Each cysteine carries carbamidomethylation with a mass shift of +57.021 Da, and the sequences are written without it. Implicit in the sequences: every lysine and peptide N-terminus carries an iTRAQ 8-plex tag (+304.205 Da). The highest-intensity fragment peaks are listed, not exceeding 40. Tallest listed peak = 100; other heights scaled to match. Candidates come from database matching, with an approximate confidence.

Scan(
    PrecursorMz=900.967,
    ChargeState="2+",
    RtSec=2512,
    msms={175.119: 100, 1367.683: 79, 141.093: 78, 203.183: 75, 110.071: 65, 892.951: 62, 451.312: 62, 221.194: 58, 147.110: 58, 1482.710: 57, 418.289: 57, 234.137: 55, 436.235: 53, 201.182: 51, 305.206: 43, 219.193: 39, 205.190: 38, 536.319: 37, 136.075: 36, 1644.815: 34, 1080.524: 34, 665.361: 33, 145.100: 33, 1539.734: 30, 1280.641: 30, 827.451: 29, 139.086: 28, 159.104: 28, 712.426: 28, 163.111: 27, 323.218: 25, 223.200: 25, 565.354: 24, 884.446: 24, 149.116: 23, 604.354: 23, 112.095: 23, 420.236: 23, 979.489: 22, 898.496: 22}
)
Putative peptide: no reliable match

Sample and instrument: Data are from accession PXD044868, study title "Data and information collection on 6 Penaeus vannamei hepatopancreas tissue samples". The sample was prepared from Penaeus vannamei. Experimental condition: material: hepatopancreas; treatment: white spot syndrome virus infection; time: 12 h post infection. enzyme=trypsin. These spectra were measured on Q Exactive HF.